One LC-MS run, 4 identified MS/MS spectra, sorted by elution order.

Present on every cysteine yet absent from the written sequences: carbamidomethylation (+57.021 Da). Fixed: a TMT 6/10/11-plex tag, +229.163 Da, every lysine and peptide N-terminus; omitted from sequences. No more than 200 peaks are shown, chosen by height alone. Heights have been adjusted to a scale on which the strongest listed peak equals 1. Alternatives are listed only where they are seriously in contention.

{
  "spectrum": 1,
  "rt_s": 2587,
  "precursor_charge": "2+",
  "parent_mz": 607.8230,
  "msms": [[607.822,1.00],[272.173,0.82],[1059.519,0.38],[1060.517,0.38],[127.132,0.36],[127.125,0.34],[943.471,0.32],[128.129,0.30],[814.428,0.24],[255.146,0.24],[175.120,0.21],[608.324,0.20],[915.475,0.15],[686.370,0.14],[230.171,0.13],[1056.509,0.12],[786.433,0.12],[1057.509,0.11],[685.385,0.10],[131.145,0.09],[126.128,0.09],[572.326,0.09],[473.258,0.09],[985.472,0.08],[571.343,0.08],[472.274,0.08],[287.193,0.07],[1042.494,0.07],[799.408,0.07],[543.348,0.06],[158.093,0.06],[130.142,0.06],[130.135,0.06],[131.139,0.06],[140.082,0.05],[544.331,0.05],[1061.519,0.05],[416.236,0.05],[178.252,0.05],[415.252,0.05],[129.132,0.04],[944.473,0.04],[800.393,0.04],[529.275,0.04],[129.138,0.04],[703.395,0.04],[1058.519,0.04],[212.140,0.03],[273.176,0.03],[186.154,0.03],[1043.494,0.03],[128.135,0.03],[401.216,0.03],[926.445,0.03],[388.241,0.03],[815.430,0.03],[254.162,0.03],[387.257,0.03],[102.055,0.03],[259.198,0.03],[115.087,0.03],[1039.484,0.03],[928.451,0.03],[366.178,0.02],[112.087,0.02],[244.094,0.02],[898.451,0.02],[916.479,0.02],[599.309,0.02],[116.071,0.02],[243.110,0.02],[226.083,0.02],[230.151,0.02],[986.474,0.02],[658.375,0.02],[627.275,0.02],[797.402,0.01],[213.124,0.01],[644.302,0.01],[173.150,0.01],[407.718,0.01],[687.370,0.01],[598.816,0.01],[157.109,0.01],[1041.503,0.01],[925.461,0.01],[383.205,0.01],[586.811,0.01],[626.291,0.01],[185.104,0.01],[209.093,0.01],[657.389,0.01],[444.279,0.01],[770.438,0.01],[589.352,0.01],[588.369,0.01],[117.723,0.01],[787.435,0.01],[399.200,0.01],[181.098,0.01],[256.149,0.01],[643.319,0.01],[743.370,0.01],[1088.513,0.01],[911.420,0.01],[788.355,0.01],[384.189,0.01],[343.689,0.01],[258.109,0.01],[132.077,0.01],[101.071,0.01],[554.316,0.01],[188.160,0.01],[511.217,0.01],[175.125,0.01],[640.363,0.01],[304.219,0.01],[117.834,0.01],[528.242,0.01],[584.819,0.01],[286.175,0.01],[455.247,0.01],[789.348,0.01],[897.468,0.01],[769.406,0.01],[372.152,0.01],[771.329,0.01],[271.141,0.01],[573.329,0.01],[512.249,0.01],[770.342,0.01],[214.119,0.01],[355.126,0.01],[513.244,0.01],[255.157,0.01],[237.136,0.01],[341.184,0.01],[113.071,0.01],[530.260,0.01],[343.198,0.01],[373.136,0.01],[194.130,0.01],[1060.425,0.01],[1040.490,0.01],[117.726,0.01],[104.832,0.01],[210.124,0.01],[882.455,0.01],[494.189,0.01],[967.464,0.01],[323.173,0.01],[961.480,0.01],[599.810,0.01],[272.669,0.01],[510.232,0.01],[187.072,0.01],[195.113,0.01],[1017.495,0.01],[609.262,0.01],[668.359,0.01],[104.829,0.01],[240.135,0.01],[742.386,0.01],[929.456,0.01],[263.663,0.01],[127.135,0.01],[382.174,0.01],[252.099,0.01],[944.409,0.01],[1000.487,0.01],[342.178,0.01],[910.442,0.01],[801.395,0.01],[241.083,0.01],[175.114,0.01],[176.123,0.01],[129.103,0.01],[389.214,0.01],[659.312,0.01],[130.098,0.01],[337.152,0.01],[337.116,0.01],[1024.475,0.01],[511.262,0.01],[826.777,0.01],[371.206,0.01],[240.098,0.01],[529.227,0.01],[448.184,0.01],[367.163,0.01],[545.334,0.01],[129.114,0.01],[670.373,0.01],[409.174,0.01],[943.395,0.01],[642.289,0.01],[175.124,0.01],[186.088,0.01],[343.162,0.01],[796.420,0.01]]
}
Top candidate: GQGVN(deam)QEPR - 0.95
Calculated mass: 1213.6254 Da | Source protein: Glycolate oxidase iron-sulfur subunit (Dhaf_4517, B8FWM0) | Protein positions: 325-333 | Observed mass: 1213.631 Da | Stretches of unproven order: none
Peaks accounted for: 175.120 -> y1, 272.173 -> y2, 401.216 -> y3, 529.275 -> y4, 644.302 -> y5, 743.370 -> y6, 800.393 -> y7, 928.451 -> y8, 287.193 -> b1, 415.252 -> b2, 472.274 -> b3, 571.343 -> b4, 686.370 -> b5, 814.428 -> b6, 943.471 -> b7, 157.109 -> y1-18, 158.093 -> y1-17, 254.162 -> y2-18, 255.146 -> y2-17, 383.205 -> y3-18, 384.189 -> y3-17, 511.262 -> y4-18, 512.249 -> y4-17, 626.291 -> y5-18, 627.275 -> y5-17, 910.442 -> y8-18, 911.420 -> y8-17, 455.247 -> b3-17, 554.316 -> b4-17, 668.359 -> b5-18, 796.420 -> b6-18, 797.402 -> b6-17, 925.461 -> b7-18, 926.445 -> b7-17, 259.198 -> a1, 387.257 -> a2, 444.279 -> a3, 543.348 -> a4, 658.375 -> a5, 786.433 -> a6, 915.475 -> a7, 598.816 -> prec-18^2, 599.309 -> prec-17^2, 607.822 -> prec^2, 186.088 -> internal QG, 240.098 -> internal QE-18, 244.094 -> internal N(deam)Q, 258.109 -> internal QE, 343.162 -> internal VN(deam)Q, 355.126 -> internal N(deam)QE-18, 373.136 -> internal N(deam)QE, 101.071 -> immonium Q, 102.055 -> immonium E, 112.087 -> immonium R-17, 129.114 -> immonium R, 230.171 -> whole tag, 126.128 -> reporter, 127.125 -> reporter, 127.132 -> reporter, 127.135 -> reporter, 128.129 -> reporter, 128.135 -> reporter, 129.132 -> reporter, 129.138 -> reporter, 130.135 -> reporter, 130.142 -> reporter, 131.139 -> reporter, 131.145 -> reporter, 176.123 -> y1 isotope, 256.149 -> y2-17 isotope, 273.176 -> y2 isotope, 599.810 -> prec-17^2 isotope, 608.324 -> prec^2 isotope, 687.370 -> b5 isotope, 787.435 -> a6 isotope, 801.395 -> y7 isotope, 815.430 -> b6 isotope, 916.479 -> a7 isotope, 929.456 -> y8 isotope, 944.473 -> b7 isotope

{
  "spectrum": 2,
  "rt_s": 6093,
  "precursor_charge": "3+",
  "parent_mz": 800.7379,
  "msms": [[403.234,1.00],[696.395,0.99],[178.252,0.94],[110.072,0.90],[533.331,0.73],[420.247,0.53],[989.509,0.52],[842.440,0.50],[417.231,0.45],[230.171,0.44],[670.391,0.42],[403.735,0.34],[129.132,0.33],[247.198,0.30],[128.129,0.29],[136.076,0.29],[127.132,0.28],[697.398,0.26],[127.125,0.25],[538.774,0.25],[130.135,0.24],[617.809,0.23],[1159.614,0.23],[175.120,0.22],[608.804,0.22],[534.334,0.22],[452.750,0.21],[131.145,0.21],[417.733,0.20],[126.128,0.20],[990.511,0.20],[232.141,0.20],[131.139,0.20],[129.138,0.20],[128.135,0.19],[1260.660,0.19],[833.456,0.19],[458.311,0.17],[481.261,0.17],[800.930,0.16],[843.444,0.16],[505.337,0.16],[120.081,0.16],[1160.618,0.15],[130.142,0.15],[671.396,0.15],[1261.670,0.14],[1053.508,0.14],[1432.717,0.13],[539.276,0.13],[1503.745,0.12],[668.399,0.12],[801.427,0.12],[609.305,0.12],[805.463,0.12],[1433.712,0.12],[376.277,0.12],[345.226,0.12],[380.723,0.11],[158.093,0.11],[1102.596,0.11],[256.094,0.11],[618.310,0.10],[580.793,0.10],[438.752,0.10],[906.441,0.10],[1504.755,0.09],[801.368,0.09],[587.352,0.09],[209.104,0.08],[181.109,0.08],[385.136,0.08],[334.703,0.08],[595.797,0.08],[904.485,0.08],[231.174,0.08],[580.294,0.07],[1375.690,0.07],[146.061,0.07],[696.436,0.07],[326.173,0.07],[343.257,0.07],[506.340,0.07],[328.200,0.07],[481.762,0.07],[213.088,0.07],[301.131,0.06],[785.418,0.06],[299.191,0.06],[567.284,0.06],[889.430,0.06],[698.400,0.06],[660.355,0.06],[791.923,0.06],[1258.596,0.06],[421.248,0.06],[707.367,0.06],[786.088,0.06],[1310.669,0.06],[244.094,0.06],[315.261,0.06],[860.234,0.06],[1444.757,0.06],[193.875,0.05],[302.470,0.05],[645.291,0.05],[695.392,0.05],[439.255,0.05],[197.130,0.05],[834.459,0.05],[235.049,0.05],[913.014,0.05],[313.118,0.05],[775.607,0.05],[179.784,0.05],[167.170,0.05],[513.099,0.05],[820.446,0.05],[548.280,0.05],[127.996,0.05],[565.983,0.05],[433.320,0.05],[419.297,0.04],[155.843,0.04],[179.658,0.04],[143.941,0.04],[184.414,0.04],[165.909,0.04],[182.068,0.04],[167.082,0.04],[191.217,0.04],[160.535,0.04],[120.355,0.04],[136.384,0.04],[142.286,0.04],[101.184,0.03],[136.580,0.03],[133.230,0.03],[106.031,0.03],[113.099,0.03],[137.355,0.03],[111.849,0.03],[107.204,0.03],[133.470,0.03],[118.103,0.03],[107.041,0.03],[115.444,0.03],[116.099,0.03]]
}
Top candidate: W(kyn)IYHAGDTGLFGDM(ox)ELIGR - 0.90
Calculated mass: 2399.1783 Da | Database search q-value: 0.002 | Source protein: UPF0173 metal-dependent hydrolase DSY1309 (DSY1309, Q24XZ4) | Protein positions: 142-160 | Observed mass: 2399.192 Da | Stretches of unproven order: T8-G9, G12-M14
Peaks accounted for: 175.120 -> y1, 232.141 -> y2, 345.226 -> y3, 458.311 -> y4, 587.352 -> y5, 906.441 -> y8, 1053.508 -> y9, 420.247 -> b1, 533.331 -> b2, 696.395 -> b3, 833.456 -> b4, 417.231 -> b4^2, 904.485 -> b5, 452.750 -> b5^2, 481.261 -> b6^2, 538.774 -> b7^2, 617.809 -> b9^2, 158.093 -> y1-17, 328.200 -> y3-17, 670.391 -> y6-64, 785.418 -> y7-64, 842.440 -> y8-64, 989.509 -> y9-64, 1102.596 -> y10-64, 1159.614 -> y11-64, 1260.660 -> y12-64, 1375.690 -> y13-64, 1432.717 -> y14-64, 1503.745 -> y15-64, 580.294 -> b8-18^2, 608.804 -> b9-18^2, 505.337 -> a2, 668.399 -> a3, 805.463 -> a4, 181.109 -> internal HA-28, 209.104 -> internal HA, 244.094 -> internal AGD, 301.131 -> internal YH, 110.072 -> immonium H, 120.081 -> immonium F, 136.076 -> immonium Y, 230.171 -> whole tag, 126.128 -> reporter, 127.125 -> reporter, 127.132 -> reporter, 128.129 -> reporter, 128.135 -> reporter, 129.132 -> reporter, 129.138 -> reporter, 130.135 -> reporter, 130.142 -> reporter, 131.139 -> reporter, 131.145 -> reporter, 231.174 -> whole tag isotope, 417.733 -> b4^2 isotope, 421.248 -> b1 isotope, 481.762 -> b6^2 isotope, 506.340 -> a2 isotope, 534.334 -> b2 isotope, 539.276 -> b7^2 isotope, 580.793 -> b8-18^2 isotope, 609.305 -> b9-18^2 isotope, 618.310 -> b9^2 isotope, 671.396 -> y6-64 isotope, 697.398 -> b3 isotope, 698.400 -> b3 2nd isotope, 834.459 -> b4 isotope, 843.444 -> y8-64 isotope, 990.511 -> y9-64 isotope, 1160.618 -> y11-64 isotope, 1261.670 -> y12-64 isotope, 1433.712 -> y14-64 isotope, 1504.755 -> y15-64 isotope

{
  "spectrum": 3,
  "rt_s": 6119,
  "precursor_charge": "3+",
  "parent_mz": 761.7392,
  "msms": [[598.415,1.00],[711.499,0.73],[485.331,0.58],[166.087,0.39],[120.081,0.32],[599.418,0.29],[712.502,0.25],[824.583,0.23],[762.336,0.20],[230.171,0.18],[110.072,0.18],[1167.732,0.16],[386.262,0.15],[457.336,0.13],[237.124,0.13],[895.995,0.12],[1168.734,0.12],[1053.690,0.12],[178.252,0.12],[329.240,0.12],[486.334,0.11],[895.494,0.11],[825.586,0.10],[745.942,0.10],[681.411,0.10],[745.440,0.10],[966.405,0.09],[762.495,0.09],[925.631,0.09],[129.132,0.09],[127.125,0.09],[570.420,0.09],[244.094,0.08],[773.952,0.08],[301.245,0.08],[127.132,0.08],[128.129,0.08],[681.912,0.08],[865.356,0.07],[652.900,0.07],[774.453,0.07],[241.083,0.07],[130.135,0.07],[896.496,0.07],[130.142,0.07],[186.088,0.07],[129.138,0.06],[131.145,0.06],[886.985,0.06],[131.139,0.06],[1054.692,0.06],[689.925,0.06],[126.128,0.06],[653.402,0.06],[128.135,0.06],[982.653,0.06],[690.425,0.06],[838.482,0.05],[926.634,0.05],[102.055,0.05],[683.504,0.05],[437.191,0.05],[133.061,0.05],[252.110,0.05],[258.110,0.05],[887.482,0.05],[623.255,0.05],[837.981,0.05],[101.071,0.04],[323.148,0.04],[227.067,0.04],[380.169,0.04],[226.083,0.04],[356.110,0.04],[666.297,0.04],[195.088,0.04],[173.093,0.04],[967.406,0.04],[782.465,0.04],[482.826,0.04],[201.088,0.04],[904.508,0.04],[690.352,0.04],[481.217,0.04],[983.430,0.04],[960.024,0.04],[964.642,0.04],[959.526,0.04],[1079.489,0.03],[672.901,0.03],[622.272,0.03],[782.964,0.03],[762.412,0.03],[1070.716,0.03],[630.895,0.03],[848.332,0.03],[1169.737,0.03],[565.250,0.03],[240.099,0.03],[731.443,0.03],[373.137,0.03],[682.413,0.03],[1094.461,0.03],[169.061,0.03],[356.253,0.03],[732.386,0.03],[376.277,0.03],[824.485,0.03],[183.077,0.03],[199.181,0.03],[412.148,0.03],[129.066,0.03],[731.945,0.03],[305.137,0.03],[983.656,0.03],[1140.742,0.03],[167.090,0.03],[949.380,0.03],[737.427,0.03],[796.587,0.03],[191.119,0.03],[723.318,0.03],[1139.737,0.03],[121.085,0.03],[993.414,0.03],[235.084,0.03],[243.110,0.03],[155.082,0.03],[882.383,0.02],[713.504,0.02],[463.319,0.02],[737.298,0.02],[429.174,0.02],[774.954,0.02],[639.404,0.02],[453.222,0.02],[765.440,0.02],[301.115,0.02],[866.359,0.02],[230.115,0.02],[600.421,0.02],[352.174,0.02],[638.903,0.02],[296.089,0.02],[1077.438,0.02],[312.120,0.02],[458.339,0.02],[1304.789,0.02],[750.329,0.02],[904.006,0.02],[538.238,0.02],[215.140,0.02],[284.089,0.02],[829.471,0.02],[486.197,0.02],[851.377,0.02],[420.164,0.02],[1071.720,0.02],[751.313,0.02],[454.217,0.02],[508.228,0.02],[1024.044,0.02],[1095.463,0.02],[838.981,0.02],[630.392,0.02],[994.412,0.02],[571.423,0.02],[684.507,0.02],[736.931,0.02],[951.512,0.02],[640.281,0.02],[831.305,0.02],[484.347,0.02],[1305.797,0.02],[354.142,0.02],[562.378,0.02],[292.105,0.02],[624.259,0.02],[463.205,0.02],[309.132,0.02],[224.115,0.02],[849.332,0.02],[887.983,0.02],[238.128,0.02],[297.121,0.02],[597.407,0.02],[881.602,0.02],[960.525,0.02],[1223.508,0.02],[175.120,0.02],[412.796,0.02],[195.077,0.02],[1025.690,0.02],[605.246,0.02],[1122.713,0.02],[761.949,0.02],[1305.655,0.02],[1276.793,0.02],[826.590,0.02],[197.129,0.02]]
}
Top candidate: VGVIILTGANHGQGQDQEAF - 0.99
Calculated mass: 2282.1858 Da | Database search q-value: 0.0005 | Source protein: 1,4-dihydroxy-2-naphthoyl-CoA synthase (menB, B8FTZ0) | Protein positions: 58-77 | Observed mass: 2282.196 Da | Stretches of unproven order: none
Peaks accounted for: 166.087 -> y1, 237.124 -> y2, 329.240 -> b1, 386.262 -> b2, 485.331 -> b3, 598.415 -> b4, 711.499 -> b5, 824.583 -> b6, 925.631 -> b7, 982.653 -> b8, 1053.690 -> b9, 1167.732 -> b10, 1304.789 -> b11, 652.900 -> b11^2, 681.411 -> b12^2, 745.440 -> b13^2, 773.952 -> b14^2, 837.981 -> b15^2, 895.494 -> b16^2, 959.526 -> b17^2, 1024.044 -> b18^2, 964.642 -> b8-18, 672.901 -> b12-17^2, 736.931 -> b13-17^2, 765.440 -> b14-17^2, 829.471 -> b15-17^2, 886.985 -> b16-17^2, 301.245 -> a1, 457.336 -> a3, 570.420 -> a4, 683.504 -> a5, 796.587 -> a6, 1025.690 -> a9, 1139.737 -> a10, 1276.793 -> a11, 129.066 -> internal GA, 173.093 -> internal EA-28, 183.077 -> internal EA-18, 186.088 -> internal AN, 195.088 -> internal HG, 197.129 -> internal LT-18, 201.088 -> internal EA, 215.140 -> internal LT, 224.115 -> internal NH-28, 230.115 -> internal TGA, 240.099 -> internal QE-18, 243.110 -> internal GAN, 244.094 -> internal QD, 252.110 -> internal NH, 258.110 -> internal QE, 301.115 -> internal GQD, 309.132 -> internal NHG, 323.148 -> internal ANH, 373.137 -> internal DQE, 380.169 -> internal GANH, 429.174 -> internal QGQD, 437.191 -> internal NHGQ, 101.071 -> immonium Q, 102.055 -> immonium E, 110.072 -> immonium H, 120.081 -> immonium F, 230.171 -> whole tag, 126.128 -> reporter, 127.125 -> reporter, 127.132 -> reporter, 128.129 -> reporter, 128.135 -> reporter, 129.132 -> reporter, 129.138 -> reporter, 130.135 -> reporter, 130.142 -> reporter, 131.139 -> reporter, 131.145 -> reporter, 121.085 -> immonium F isotope, 167.090 -> y1 isotope, 238.128 -> y2 isotope, 458.339 -> a3 isotope, 486.334 -> b3 isotope, 571.423 -> a4 isotope, 599.418 -> b4 isotope, 600.421 -> b4 2nd isotope, 653.402 -> b11^2 isotope, 681.912 -> b12^2 isotope, 682.413 -> b12^2 2nd isotope, 684.507 -> a5 isotope, 712.502 -> b5 isotope, 713.504 -> b5 2nd isotope, 737.427 -> b13-17^2 isotope, 745.942 -> b13^2 isotope, 774.453 -> b14^2 isotope, 774.954 -> b14^2 2nd isotope, 825.586 -> b6 isotope, 826.590 -> b6 2nd isotope, 838.482 -> b15^2 isotope, 838.981 -> b15^2 2nd isotope, 887.482 -> b16-17^2 isotope, 887.983 -> b16-17^2 2nd isotope, 895.995 -> b16^2 isotope, 896.496 -> b16^2 2nd isotope, 926.634 -> b7 isotope, 960.024 -> b17^2 isotope, 960.525 -> b17^2 2nd isotope, 983.656 -> b8 isotope, 1054.692 -> b9 isotope, 1140.742 -> a10 isotope, 1168.734 -> b10 isotope, 1169.737 -> b10 2nd isotope, 1305.797 -> b11 isotope

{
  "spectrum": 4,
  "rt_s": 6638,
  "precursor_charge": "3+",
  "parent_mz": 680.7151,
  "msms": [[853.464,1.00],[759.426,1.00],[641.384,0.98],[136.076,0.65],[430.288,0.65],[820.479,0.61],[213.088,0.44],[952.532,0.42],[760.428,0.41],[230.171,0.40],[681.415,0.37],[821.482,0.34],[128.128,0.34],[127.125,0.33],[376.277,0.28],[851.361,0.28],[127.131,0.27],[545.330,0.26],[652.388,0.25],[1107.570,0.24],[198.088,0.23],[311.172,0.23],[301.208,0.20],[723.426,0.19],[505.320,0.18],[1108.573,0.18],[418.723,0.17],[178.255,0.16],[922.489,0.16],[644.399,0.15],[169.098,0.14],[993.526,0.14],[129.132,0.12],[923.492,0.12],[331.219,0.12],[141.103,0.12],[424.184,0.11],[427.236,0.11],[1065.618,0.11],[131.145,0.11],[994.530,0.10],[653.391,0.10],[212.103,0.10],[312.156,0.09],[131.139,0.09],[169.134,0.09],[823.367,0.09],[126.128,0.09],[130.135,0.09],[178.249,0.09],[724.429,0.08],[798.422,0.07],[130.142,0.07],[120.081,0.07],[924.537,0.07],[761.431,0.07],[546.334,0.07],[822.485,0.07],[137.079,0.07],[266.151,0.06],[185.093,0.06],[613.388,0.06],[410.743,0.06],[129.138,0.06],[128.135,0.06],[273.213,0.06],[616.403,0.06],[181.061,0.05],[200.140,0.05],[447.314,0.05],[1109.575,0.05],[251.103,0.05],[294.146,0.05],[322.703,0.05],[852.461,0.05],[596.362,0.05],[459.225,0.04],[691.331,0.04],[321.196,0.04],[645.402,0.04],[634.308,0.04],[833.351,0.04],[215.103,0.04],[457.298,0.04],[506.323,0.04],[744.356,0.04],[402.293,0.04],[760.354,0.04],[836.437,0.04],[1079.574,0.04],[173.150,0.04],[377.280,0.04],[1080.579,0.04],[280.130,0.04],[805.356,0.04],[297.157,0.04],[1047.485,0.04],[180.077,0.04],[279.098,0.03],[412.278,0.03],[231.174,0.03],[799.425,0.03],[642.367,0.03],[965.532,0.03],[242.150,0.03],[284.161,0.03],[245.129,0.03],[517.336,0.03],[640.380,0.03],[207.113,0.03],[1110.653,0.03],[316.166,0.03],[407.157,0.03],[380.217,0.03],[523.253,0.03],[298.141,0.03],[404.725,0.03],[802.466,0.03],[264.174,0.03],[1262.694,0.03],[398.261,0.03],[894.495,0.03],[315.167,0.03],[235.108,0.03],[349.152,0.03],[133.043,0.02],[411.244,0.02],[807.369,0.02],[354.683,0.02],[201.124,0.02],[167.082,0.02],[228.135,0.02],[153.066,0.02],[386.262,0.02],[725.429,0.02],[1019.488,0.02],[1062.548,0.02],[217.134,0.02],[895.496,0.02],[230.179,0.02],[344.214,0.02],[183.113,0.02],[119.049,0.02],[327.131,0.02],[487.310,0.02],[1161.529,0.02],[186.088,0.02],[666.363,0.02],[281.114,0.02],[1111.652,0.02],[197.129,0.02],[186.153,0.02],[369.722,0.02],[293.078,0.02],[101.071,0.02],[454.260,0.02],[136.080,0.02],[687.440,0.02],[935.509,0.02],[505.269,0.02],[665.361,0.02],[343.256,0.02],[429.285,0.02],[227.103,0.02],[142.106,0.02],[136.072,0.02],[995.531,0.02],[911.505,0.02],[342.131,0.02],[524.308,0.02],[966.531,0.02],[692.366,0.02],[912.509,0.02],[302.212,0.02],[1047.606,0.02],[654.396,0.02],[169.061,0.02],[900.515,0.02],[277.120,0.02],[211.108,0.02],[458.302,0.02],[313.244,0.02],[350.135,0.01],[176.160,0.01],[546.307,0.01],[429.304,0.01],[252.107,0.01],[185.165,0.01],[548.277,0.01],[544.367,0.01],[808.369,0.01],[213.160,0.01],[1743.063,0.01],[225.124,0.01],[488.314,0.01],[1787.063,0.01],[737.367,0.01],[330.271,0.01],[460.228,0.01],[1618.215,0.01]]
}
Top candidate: APFVDYANIPAFEK - 0.99
Calculated mass: 2039.1134 Da | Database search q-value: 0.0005 | Source protein: Citryl-CoA lyase (Dhaf_3086, B8G048) | Protein positions: 193-206 | Observed mass: 2039.123 Da | Stretches of unproven order: none
Peaks accounted for: 376.277 -> y1, 505.320 -> y2, 652.388 -> y3, 723.426 -> y4, 820.479 -> y5, 410.743 -> y5^2, 1047.606 -> y7, 524.308 -> y7^2, 301.208 -> b1, 398.261 -> b2, 545.330 -> b3, 644.399 -> b4, 759.426 -> b5, 922.489 -> b6, 993.526 -> b7, 1107.570 -> b8, 487.310 -> y2-18, 802.466 -> y5-18, 273.213 -> a1, 517.336 -> a3, 616.403 -> a4, 894.495 -> a6, 965.532 -> a7, 1079.574 -> a8, 316.166 -> internal PAF, 349.152 -> internal YAN, 350.135 -> internal DYA, 459.225 -> internal PFVD, 120.081 -> immonium F, 136.076 -> immonium Y, 230.171 -> whole tag, 126.128 -> reporter, 127.125 -> reporter, 127.131 -> reporter, 128.128 -> reporter, 128.135 -> reporter, 129.132 -> reporter, 129.138 -> reporter, 130.135 -> reporter, 130.142 -> reporter, 131.139 -> reporter, 131.145 -> reporter, 137.079 -> immonium Y isotope, 231.174 -> whole tag isotope, 302.212 -> b1 isotope, 377.280 -> y1 isotope, 411.244 -> y5^2 isotope, 460.228 -> internal PFVD isotope, 488.314 -> y2-18 isotope, 506.323 -> y2 isotope, 546.334 -> b3 isotope, 645.402 -> b4 isotope, 653.391 -> y3 isotope, 654.396 -> y3 2nd isotope, 724.429 -> y4 isotope, 725.429 -> y4 2nd isotope, 760.428 -> b5 isotope, 761.431 -> b5 2nd isotope, 821.482 -> y5 isotope, 822.485 -> y5 2nd isotope, 895.496 -> a6 isotope, 923.492 -> b6 isotope, 966.531 -> a7 isotope, 994.530 -> b7 isotope, 995.531 -> b7 2nd isotope, 1080.579 -> a8 isotope, 1108.573 -> b8 isotope, 1109.575 -> b8 2nd isotope

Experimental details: The sample was obtained from Desulfitobacterium hafniense DCB-2. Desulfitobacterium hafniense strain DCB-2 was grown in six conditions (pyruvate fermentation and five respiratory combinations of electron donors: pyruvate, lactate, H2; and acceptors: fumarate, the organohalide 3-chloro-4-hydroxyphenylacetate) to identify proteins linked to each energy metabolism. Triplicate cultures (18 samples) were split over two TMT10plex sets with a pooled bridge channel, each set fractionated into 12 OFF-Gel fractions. Recorded for this sample: strain: DCB-2; material: cells; extract: OFF-Gel peptide fraction; fraction: 02. Protein cleavage by trypsin. Fragmentation: HCD; instrument: Orbitrap Fusion Lumos.